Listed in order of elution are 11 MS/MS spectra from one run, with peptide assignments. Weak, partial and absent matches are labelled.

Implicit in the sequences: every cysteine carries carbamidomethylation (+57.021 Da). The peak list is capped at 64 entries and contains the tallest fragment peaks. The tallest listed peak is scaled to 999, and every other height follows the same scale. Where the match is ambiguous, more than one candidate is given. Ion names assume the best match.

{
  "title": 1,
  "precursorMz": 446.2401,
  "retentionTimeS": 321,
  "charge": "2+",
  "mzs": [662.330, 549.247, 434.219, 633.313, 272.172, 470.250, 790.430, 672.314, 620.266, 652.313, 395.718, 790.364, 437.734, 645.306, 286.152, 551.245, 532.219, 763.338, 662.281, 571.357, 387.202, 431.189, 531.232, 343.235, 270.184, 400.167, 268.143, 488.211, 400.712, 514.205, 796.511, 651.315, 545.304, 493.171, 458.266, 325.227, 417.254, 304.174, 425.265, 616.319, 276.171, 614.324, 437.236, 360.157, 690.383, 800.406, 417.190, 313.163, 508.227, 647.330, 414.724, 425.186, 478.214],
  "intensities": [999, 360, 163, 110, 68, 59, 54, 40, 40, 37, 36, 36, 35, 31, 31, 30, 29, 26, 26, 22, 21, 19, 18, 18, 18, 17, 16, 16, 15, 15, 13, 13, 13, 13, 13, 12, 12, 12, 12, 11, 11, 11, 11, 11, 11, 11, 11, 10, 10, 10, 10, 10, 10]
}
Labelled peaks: y(3) at 434.219 | y(4) at 549.247 | y(5) at 662.330 | y(6) at 790.430 | y(6)++ at 395.718 | b(3) at 343.235 | b(4) at 458.266 | y(2)-NH3 at 286.152 | y(3)-NH3 at 417.190 | y(4)-H2O at 531.232 | y(4)-NH3 at 532.219 | y(5)-NH3 at 645.306 | y(6)-NH3++ at 387.202 | b(3)-H2O at 325.227 | prec-H2O++ at 437.236
Hits: {"TKLDMQR": "95%"}

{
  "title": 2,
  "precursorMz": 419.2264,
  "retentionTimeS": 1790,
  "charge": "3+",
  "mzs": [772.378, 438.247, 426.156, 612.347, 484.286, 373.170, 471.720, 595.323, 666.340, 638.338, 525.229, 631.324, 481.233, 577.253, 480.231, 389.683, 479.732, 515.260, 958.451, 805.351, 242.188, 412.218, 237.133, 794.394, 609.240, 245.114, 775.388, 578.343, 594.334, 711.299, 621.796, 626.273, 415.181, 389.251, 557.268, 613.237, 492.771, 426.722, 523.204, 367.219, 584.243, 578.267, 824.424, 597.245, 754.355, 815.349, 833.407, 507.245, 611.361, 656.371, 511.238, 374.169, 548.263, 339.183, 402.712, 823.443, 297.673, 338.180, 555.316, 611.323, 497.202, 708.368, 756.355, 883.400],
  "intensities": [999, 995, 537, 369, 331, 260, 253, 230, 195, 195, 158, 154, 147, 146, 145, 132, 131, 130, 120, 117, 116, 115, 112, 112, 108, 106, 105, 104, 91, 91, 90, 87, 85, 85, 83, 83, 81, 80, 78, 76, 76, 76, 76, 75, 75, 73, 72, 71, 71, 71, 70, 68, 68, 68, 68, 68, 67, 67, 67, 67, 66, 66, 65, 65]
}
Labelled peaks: y(5) at 612.347 | y(7) at 958.451 | y(7)++ at 479.732 | y(8)++ at 515.260 | b(4) at 484.286 | b(6) at 772.378 | y(5)-H2O at 594.334 | y(5)-NH3 at 595.323 | y(5)-H2O++ at 297.673 | y(6)-H2O at 754.355 | internal-HVT at 338.180 | internal-CQH at 426.156 | y(7)++ 13C at 480.231
Hits: {"LLAWCQHVTK": "99%"}

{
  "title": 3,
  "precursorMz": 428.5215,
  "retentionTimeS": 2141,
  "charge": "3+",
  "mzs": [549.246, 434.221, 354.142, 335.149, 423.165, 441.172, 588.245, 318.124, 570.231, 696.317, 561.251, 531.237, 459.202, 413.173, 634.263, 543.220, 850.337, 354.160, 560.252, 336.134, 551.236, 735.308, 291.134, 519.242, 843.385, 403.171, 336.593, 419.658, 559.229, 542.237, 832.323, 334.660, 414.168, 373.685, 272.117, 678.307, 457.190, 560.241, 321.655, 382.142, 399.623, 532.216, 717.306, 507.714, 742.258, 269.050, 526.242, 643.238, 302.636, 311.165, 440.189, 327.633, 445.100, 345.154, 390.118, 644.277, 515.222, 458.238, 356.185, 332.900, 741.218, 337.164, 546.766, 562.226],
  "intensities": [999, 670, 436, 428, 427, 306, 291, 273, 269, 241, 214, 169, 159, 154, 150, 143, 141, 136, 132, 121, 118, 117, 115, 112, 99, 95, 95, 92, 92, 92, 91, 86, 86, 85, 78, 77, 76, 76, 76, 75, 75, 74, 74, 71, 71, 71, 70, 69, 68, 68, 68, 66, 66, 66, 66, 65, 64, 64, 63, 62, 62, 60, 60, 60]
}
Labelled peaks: y(2) at 335.149 | y(3) at 434.221 | y(4) at 549.246 | y(5) at 696.317 | y(6) at 843.385 | b(3) at 354.142 | b(4) at 441.172 | b(5) at 588.245 | b(6) at 735.308 | b(7) at 850.337 | y(2)-NH3 at 318.124 | y(4)-H2O at 531.237 | y(4)-NH3 at 532.216 | y(5)-H2O at 678.307 | y(7)-NH3++ at 457.190 | b(3)-H2O at 336.134 | b(4)-H2O at 423.165 | b(5)-H2O at 570.231 | b(6)-H2O at 717.306 | b(7)-H2O at 832.323
Hits: {"SEHSFFDVCR": "99%"}

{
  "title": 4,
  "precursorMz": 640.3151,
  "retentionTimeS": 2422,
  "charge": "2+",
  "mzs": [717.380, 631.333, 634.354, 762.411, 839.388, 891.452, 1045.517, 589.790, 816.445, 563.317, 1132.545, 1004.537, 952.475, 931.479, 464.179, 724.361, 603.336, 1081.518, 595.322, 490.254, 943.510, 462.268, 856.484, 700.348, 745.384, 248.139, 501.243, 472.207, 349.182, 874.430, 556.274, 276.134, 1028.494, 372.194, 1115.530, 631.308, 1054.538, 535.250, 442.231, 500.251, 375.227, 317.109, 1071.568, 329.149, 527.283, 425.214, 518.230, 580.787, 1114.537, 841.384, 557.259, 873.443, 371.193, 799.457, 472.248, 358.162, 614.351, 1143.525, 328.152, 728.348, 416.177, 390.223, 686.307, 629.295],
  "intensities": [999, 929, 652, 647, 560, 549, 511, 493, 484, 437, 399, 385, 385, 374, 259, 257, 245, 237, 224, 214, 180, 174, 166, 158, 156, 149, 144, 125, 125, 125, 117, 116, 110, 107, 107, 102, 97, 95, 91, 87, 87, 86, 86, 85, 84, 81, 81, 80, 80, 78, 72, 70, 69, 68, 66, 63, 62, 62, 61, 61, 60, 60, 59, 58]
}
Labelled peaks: y(3) at 425.214 | y(5) at 595.322 | y(6) at 724.361 | y(7) at 839.388 | y(8) at 952.475 | y(9) at 1081.518 | y(10)++ at 589.790 | b(3) at 328.152 | y(10)-H2O++ at 580.787 | prec-H2O++ at 631.308
Hits: {"TPEIDEGLYSR": "99%"}

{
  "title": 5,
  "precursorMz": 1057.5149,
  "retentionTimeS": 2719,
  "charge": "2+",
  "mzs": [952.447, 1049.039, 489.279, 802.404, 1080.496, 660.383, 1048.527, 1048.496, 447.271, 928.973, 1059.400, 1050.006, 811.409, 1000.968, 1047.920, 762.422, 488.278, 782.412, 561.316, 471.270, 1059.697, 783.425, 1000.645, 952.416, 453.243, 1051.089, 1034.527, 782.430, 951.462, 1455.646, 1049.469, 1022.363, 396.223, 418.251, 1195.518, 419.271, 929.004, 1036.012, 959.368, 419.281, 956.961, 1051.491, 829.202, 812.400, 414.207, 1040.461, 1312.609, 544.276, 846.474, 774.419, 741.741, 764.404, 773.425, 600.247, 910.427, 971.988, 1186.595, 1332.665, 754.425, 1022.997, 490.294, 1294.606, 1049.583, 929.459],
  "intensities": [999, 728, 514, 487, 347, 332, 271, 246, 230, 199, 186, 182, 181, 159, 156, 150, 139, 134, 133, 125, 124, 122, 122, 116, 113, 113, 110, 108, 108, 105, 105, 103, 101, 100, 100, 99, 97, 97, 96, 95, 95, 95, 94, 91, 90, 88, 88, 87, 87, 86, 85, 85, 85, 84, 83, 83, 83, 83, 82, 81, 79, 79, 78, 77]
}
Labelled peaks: y(5) at 489.279 | y(8) at 802.404 | y(10) at 1080.496 | y(11) at 1195.518 | y(18)++ at 952.447 | y(19)++ at 1000.968 | b(4) at 447.271 | b(5) at 561.316 | b(6) at 660.383 | b(10) at 1034.527 | b(12) at 1312.609 | y(5)-H2O at 471.270 | b(12)-H2O at 1294.606 | prec-H2O++ at 1048.496
Hits: {"LPHVNVTGTDYDTPDGTGVR": "90%"}

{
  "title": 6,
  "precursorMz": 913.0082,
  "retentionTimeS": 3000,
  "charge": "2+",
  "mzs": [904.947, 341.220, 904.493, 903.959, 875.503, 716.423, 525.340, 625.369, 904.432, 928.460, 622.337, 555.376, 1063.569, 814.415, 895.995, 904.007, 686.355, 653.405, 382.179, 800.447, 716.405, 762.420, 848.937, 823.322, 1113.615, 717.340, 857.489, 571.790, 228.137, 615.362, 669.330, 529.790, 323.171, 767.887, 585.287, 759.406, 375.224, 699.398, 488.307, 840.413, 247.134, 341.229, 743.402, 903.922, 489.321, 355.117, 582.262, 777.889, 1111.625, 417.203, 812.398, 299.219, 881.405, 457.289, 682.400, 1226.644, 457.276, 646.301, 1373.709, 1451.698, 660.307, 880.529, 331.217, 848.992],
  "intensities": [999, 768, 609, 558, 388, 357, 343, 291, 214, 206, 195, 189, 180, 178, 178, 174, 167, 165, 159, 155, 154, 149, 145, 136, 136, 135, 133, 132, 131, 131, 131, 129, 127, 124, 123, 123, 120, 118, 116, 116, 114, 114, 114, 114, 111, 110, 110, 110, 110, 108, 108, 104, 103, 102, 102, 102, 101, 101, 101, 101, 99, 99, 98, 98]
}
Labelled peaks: y(2) at 331.217 | y(6) at 716.423 | y(9)++ at 529.790 | y(11)++ at 622.337 | y(13)++ at 686.355 | b(2) at 228.137 | b(3) at 341.220 | b(5) at 525.340 | b(7) at 653.405 | b(9) at 880.529 | y(6)-NH3 at 699.398 | y(7)-NH3 at 814.415 | y(8)-NH3 at 928.460 | y(11)-NH3 at 1226.644 | prec-H2O++ at 904.007 | prec-NH3++ at 904.493
Hits: {"NLILAGANINDVTANRR": "65%", "NLLLAGANINDVTANRR": "35%"}
Probable co-eluting peptide: QAAEQAYGMLHHLVEK/2 at m/z 912.96, with y(3) at 375.224 | y(4) at 488.307 | y(5) at 625.369 | y(9) at 1063.569

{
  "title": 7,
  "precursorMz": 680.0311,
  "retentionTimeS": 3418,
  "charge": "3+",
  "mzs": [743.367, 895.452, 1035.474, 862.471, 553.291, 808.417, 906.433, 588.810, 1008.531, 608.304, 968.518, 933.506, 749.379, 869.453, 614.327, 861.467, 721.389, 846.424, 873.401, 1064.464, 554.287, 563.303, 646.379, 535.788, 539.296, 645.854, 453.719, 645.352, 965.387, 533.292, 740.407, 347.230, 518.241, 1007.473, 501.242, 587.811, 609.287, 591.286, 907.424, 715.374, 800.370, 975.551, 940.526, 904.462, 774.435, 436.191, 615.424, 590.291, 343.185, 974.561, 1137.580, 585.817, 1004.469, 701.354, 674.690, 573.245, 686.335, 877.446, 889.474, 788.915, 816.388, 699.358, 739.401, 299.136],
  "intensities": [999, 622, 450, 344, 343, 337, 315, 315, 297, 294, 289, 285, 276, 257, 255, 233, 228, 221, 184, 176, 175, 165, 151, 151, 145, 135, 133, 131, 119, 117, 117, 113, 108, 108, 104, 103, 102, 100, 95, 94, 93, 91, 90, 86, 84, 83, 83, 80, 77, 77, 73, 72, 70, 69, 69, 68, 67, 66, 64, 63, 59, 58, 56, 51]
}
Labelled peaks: y(3) at 347.230 | y(5) at 563.303 | y(6) at 749.379 | y(7) at 862.471 | y(8) at 933.506 | y(9)++ at 535.788 | b(6) at 740.407 | b(7) at 869.453 | b(8) at 968.518 | b(9)++ at 553.291 | b(10)++ at 588.810 | b(11)++ at 645.352 | b(13)++ at 788.915 | b(14)++ at 846.424 | a(8) at 940.526 | b(11)++ 13C at 645.854
Hits: {"LNRNELEVHALWTDISK": "99%"}
Probable co-eluting peptide: RWPDFNGYGFNLHCEK/3 at m/z 680.64, with y(4) at 573.245 | y(5) at 686.335 | y(6) at 800.370 | b(7) at 873.401 | y(8) at 1004.469

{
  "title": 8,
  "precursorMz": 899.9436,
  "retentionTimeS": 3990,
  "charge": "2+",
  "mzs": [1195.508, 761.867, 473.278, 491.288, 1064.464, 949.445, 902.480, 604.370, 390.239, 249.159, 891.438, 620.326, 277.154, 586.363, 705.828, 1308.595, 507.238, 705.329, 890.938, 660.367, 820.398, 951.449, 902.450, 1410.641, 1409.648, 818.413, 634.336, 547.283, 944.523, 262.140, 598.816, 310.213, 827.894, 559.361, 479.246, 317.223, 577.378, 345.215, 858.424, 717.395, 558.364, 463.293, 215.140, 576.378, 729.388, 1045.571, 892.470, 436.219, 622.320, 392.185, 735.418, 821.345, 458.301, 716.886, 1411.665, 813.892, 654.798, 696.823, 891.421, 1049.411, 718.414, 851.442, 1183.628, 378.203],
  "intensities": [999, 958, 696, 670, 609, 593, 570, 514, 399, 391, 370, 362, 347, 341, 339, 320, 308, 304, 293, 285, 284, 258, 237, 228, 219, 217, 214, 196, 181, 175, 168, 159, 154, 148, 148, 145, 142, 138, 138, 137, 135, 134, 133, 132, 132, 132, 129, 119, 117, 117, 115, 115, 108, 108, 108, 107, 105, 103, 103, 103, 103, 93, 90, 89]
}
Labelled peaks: y(2) at 262.140 | y(4) at 547.283 | y(5) at 660.367 | y(6) at 820.398 | y(7) at 949.445 | y(8) at 1064.464 | y(9) at 1195.508 | y(10) at 1308.595 | y(10)++ at 654.798 | y(11) at 1409.648 | y(11)++ at 705.329 | y(12)++ at 761.867 | y(13)++ at 818.413 | b(2) at 277.154 | b(3) at 390.239 | b(4) at 491.288 | b(5) at 604.370 | b(6) at 735.418 | b(4)-H2O at 473.278 | b(5)-H2O at 586.363 | b(6)-H2O at 717.395 | a(2) at 249.159 | a(4) at 463.293 | a(5) at 576.378 | prec-H2O++ at 890.938 | prec-NH3++ at 891.421 | internal-LT at 215.140 | y(11)++ 13C at 705.828 | prec-H2O++ 13C at 891.438 | y(11) 13C at 1410.641
Hits: {"YLLTLMDECLREDK": "99%"}

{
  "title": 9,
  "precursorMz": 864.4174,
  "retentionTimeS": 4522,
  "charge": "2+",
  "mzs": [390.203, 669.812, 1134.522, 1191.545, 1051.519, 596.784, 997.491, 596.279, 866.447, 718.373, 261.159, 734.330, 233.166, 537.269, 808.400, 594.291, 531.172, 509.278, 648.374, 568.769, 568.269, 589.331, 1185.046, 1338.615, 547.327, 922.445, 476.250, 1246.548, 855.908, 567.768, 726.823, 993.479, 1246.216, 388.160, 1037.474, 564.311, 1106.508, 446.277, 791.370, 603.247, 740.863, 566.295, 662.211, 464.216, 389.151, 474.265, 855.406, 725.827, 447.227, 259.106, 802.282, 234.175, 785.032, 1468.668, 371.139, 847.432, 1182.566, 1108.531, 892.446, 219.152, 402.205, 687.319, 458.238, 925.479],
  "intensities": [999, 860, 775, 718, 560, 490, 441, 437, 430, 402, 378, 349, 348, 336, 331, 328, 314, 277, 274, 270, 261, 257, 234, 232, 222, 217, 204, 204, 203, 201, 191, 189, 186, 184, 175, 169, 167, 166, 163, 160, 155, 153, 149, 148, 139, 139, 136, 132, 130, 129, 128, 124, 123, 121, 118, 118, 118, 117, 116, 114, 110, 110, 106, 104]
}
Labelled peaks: y(3) at 446.277 | y(4) at 547.327 | y(5) at 648.374 | y(6) at 808.400 | y(7) at 922.445 | y(8) at 1037.474 | y(9) at 1134.522 | y(9)++ at 567.768 | y(10) at 1191.545 | y(10)++ at 596.279 | y(11) at 1338.615 | y(11)++ at 669.812 | y(12)++ at 734.330 | b(2) at 261.159 | b(3) at 390.203 | b(4) at 537.269 | b(5) at 594.291 | y(6)-NH3 at 791.370 | y(12)-NH3++ at 725.827 | a(2) at 233.166 | a(4) at 509.278 | a(5) at 566.295 | prec-H2O++ at 855.406 | prec-NH3++ at 855.908 | internal-LEFG at 447.227 | y(9)++ 13C at 568.269 | y(9)++ 13C2 at 568.769 | y(10)++ 13C at 596.784
Hits: {"FLEFGPDNCTTWIK": "90%"}

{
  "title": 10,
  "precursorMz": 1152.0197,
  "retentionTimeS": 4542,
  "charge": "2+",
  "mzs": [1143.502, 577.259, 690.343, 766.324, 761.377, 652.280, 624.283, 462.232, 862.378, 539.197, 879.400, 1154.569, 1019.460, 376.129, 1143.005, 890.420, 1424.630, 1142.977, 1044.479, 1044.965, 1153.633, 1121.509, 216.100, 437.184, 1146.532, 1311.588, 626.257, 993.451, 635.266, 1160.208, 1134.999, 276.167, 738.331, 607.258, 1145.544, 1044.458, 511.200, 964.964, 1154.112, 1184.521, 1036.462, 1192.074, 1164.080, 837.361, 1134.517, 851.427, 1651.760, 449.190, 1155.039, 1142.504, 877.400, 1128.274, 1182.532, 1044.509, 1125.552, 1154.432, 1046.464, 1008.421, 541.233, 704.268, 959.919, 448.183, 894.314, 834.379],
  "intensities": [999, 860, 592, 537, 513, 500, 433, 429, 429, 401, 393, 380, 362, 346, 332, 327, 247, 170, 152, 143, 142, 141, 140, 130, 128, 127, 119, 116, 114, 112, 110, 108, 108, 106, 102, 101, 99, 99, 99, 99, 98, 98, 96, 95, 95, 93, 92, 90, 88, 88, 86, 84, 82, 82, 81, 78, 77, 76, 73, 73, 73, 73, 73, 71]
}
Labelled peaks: y(2) at 276.167 | y(4) at 462.232 | y(8) at 890.420 | y(9) at 1019.460 | y(10) at 1182.532 | y(12) at 1424.630 | y(14) at 1651.760 | y(17)++ at 1044.479 | b(2) at 216.100 | b(3) at 376.129 | b(4) at 539.197 | b(5) at 652.280 | b(6) at 766.324 | b(7) at 879.400 | b(8) at 993.451 | b(9) at 1121.509 | b(7)-NH3 at 862.378 | a(4) at 511.200 | a(5) at 624.283 | a(6) at 738.331 | prec-H2O++ at 1143.005 | prec-NH3++ at 1143.502 | internal-CYI at 437.184
Hits: {"SQCYINLNQYEDAIEDATR": "99%"}

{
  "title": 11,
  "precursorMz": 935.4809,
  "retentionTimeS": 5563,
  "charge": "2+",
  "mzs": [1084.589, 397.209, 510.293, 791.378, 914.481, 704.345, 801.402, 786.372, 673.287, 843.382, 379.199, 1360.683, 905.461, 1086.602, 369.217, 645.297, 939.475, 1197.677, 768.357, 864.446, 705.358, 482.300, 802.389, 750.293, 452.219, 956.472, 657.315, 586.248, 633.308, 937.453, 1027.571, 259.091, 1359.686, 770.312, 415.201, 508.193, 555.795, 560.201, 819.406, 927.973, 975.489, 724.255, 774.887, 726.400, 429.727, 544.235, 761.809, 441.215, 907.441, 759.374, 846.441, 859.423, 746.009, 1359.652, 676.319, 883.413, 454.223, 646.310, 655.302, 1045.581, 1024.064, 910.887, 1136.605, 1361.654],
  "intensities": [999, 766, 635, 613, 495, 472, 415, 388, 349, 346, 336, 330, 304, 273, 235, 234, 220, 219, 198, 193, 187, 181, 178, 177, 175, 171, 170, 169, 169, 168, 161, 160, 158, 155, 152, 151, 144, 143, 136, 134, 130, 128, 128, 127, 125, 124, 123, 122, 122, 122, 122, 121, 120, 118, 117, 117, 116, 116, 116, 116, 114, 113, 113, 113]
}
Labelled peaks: y(6) at 704.345 | y(7) at 801.402 | y(8) at 914.481 | y(9) at 1027.571 | y(10) at 1084.589 | y(11) at 1197.677 | b(2) at 259.091 | b(5) at 673.287 | b(6) at 786.372 | b(7) at 843.382 | b(8) at 956.472 | b(6)-H2O at 768.357 | internal-IDW at 415.201
Hits: {"EEIDWIGLLPDEALEK": "90%"}

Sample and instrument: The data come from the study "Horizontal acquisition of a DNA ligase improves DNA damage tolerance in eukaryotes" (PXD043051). The sample was obtained from Adineta vaga. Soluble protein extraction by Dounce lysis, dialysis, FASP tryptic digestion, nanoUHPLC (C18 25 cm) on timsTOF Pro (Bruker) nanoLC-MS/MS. Experimental condition: material: whole animal soluble protein extract. Digested with trypsin. Instrument = timsTOF Pro.